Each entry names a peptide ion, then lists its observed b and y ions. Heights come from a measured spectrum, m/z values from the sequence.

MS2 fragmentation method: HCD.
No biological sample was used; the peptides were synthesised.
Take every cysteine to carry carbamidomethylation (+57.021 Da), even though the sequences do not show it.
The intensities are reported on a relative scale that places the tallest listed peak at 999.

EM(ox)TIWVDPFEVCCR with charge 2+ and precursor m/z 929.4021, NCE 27
Mz: 967.412 | intensity: 999 | annotation: y7
Mz: 1367.587 | intensity: 819 | annotation: y10
Mz: 1082.439 | intensity: 689 | annotation: y8
Mz: 1181.508 | intensity: 490 | annotation: y9
Mz: 378.133 | intensity: 180 | annotation: b3
Mz: 491.217 | intensity: 150 | annotation: b4
Mz: 277.085 | intensity: 140 | annotation: b2
Mz: 495.180 | intensity: 120 | annotation: y3
Mz: 594.249 | intensity: 100 | annotation: y4
Mz: 677.296 | intensity: 100 | annotation: b5
Mz: 1581.719 | intensity: 90 | annotation: y12
Mz: 1480.671 | intensity: 80 | annotation: y11
Mz: 776.365 | intensity: 60 | annotation: b6
Mz: 723.291 | intensity: 50 | annotation: y5
Mz: 684.297 | intensity: 30 | annotation: y10(2+)
Mz: 335.150 | intensity: 20 | annotation: y2
Mz: 870.360 | intensity: 20 | annotation: y6
Mz: 891.392 | intensity: 20 | annotation: b7
Mz: 175.119 | intensity: 10 | annotation: y1

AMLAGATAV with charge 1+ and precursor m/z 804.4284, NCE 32
Mz: 316.169 | intensity: 999 | annotation: b3
Mz: 203.085 | intensity: 699 | annotation: b2
Mz: 515.265 | intensity: 430 | annotation: b6
Mz: 444.228 | intensity: 410 | annotation: b5
Mz: 387.206 | intensity: 370 | annotation: b4
Mz: 616.312 | intensity: 320 | annotation: b7
Mz: 290.171 | intensity: 140 | annotation: y3
Mz: 687.349 | intensity: 130 | annotation: b8
Mz: 189.123 | intensity: 100 | annotation: y2
Mz: 489.267 | intensity: 100 | annotation: y6
Mz: 602.351 | intensity: 60 | annotation: y7
Mz: 418.230 | intensity: 50 | annotation: y5
Mz: 361.208 | intensity: 40 | annotation: y4

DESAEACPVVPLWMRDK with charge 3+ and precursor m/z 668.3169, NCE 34
Mz: 945.497 | intensity: 999 | annotation: y7
Mz: 1240.687 | intensity: 390 | annotation: y10
Mz: 245.077 | intensity: 340 | annotation: b2
Mz: 147.113 | intensity: 230 | annotation: y1
Mz: 1044.566 | intensity: 190 | annotation: y8
Mz: 620.847 | intensity: 150 | annotation: y10(2+)
Mz: 735.361 | intensity: 140 | annotation: y5
Mz: 848.445 | intensity: 110 | annotation: y6
Mz: 473.252 | intensity: 100 | annotation: y7(2+)
Mz: 736.381 | intensity: 100 | annotation: y12(2+)
Mz: 522.787 | intensity: 80 | annotation: y8(2+)
Mz: 700.862 | intensity: 80 | annotation: y11(2+)
Mz: 332.109 | intensity: 70 | annotation: b3
Mz: 1143.634 | intensity: 70 | annotation: y9
Mz: 1400.718 | intensity: 60 | annotation: y11
Mz: 800.902 | intensity: 30 | annotation: y13(2+)

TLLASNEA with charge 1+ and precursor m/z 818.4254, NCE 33
Mz: 215.139 | intensity: 999 | annotation: b2
Mz: 328.223 | intensity: 579 | annotation: b3
Mz: 399.260 | intensity: 130 | annotation: b4
Mz: 219.098 | intensity: 70 | annotation: y2
Mz: 333.140 | intensity: 70 | annotation: y3
Mz: 420.173 | intensity: 60 | annotation: y4
Mz: 729.378 | intensity: 60 | annotation: b7
Mz: 486.292 | intensity: 40 | annotation: b5
Mz: 604.294 | intensity: 30 | annotation: y6
Mz: 491.210 | intensity: 20 | annotation: y5

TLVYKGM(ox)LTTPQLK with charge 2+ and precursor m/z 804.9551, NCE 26
Mz: 1004.544 | intensity: 999 | annotation: y9
Mz: 485.308 | intensity: 899 | annotation: y4
Mz: 648.355 | intensity: 889 | annotation: y11(2+)
Mz: 697.889 | intensity: 749 | annotation: y12(2+)
Mz: 314.207 | intensity: 739 | annotation: b3
Mz: 215.139 | intensity: 729 | annotation: b2
Mz: 1132.639 | intensity: 330 | annotation: y10
Mz: 566.823 | intensity: 320 | annotation: y10(2+)
Mz: 1295.703 | intensity: 320 | annotation: y11
Mz: 1124.602 | intensity: 270 | annotation: b10
Mz: 586.356 | intensity: 220 | annotation: y5
Mz: 687.404 | intensity: 220 | annotation: y6
Mz: 477.271 | intensity: 210 | annotation: b4
Mz: 260.197 | intensity: 200 | annotation: y2
Mz: 147.113 | intensity: 150 | annotation: y1
Mz: 800.488 | intensity: 130 | annotation: y7
Mz: 947.523 | intensity: 120 | annotation: y8
Mz: 662.387 | intensity: 100 | annotation: b6
Mz: 809.423 | intensity: 100 | annotation: b7
Mz: 1023.554 | intensity: 100 | annotation: b9
Mz: 605.366 | intensity: 90 | annotation: b5
Mz: 922.507 | intensity: 90 | annotation: b8
Mz: 1394.771 | intensity: 70 | annotation: y12
Mz: 754.431 | intensity: 60 | annotation: y13(2+)
Mz: 1349.713 | intensity: 60 | annotation: b12
Mz: 675.360 | intensity: 50 | annotation: b12(2+)
Mz: 1462.797 | intensity: 50 | annotation: b13
Mz: 731.902 | intensity: 40 | annotation: b13(2+)
Mz: 388.255 | intensity: 30 | annotation: y3

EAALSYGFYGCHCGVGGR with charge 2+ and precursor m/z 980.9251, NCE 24
Mz: 1326.547 | intensity: 999 | annotation: y12
Mz: 959.393 | intensity: 859 | annotation: y9
Mz: 845.367 | intensity: 659 | annotation: y15(2+)
Mz: 788.825 | intensity: 639 | annotation: y14(2+)
Mz: 1122.457 | intensity: 559 | annotation: y10
Mz: 1576.642 | intensity: 549 | annotation: y14
Mz: 880.885 | intensity: 440 | annotation: y16(2+)
Mz: 289.162 | intensity: 430 | annotation: y3
Mz: 272.124 | intensity: 400 | annotation: b3
Mz: 745.309 | intensity: 350 | annotation: y13(2+)
Mz: 1489.610 | intensity: 330 | annotation: y13
Mz: 605.282 | intensity: 290 | annotation: y6
Mz: 742.341 | intensity: 250 | annotation: y7
Mz: 1269.525 | intensity: 240 | annotation: y11
Mz: 916.404 | intensity: 220 | annotation: y17(2+)
Mz: 445.252 | intensity: 200 | annotation: y5
Mz: 902.372 | intensity: 170 | annotation: y8
Mz: 385.208 | intensity: 160 | annotation: b4
Mz: 1356.568 | intensity: 160 | annotation: b12
Mz: 839.393 | intensity: 140 | annotation: b8
Mz: 1672.688 | intensity: 130 | annotation: b15
Mz: 472.240 | intensity: 120 | annotation: b5
Mz: 663.777 | intensity: 120 | annotation: y12(2+)
Mz: 692.325 | intensity: 110 | annotation: b7
Mz: 175.119 | intensity: 100 | annotation: y1
Mz: 635.304 | intensity: 90 | annotation: b6
Mz: 201.087 | intensity: 80 | annotation: b2
Mz: 1516.598 | intensity: 80 | annotation: b13
Mz: 1002.457 | intensity: 70 | annotation: b9

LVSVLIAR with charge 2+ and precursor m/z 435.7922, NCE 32
Mz: 658.425 | intensity: 999 | annotation: y6
Mz: 472.324 | intensity: 170 | annotation: y4
Mz: 213.160 | intensity: 120 | annotation: b2
Mz: 175.119 | intensity: 110 | annotation: y1
Mz: 300.192 | intensity: 100 | annotation: b3
Mz: 757.493 | intensity: 90 | annotation: y7
Mz: 571.393 | intensity: 80 | annotation: y5
Mz: 359.240 | intensity: 70 | annotation: y3
Mz: 246.156 | intensity: 20 | annotation: y2

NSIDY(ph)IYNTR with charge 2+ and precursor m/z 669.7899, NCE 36
Mz: 1024.414 | intensity: 999 | annotation: y7
Mz: 553.273 | intensity: 480 | annotation: y4
Mz: 909.387 | intensity: 370 | annotation: y6
Mz: 666.357 | intensity: 320 | annotation: y5
Mz: 202.082 | intensity: 310 | annotation: b2
Mz: 1137.498 | intensity: 230 | annotation: y8
Mz: 390.210 | intensity: 210 | annotation: y3
Mz: 175.119 | intensity: 160 | annotation: y1
Mz: 276.167 | intensity: 140 | annotation: y2
Mz: 315.166 | intensity: 120 | annotation: b3
Mz: 430.193 | intensity: 30 | annotation: b4
Mz: 512.710 | intensity: 20 | annotation: y7(2+)
Mz: 569.252 | intensity: 20 | annotation: y8(2+)
Mz: 673.223 | intensity: 20 | annotation: b5
Mz: 1224.530 | intensity: 20 | annotation: y9